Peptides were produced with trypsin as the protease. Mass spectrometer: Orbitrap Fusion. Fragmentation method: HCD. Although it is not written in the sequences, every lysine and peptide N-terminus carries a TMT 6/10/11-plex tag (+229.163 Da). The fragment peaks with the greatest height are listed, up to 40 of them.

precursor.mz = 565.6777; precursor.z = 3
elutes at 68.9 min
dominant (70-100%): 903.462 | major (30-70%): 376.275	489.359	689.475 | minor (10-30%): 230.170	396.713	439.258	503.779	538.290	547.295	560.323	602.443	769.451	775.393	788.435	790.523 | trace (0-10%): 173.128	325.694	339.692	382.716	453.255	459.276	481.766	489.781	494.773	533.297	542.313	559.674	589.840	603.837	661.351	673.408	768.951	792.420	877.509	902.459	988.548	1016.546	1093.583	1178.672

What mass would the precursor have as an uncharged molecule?
(m/z − 1.00728) × 3 = 1694.011 Da.

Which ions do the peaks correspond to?
y1 376.275
y2 489.359
y3 602.443
y4 689.475
y5 790.523
b3^2 339.692
b4 792.420
b4^2 396.713
b5^2 453.255
b6^2 503.779
b7 1093.583
b7^2 547.295
b8^2 603.837
b3-NH3 661.351
b4-NH3 775.393
b6-H2O 988.548
b6-H2O^2 494.773
b7-H2O^2 538.290
prec-H2O^3 559.674
whole tag 230.170

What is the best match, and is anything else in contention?
RYENLTSIIK
Est. probability: 99%

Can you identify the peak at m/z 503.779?
At m/z 503.779 the ion is b6^2, which denotes the first 6 residues (RYENLT), charge 2+.

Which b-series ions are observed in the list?
b3, b4, b5, b6, b7 and b8.

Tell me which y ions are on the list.
y1, y2, y3, y4 and y5.

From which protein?
Eukaryotic translation initiation factor 3 subunit C (eIF3c, A1ZAX1), residues 51 to 60.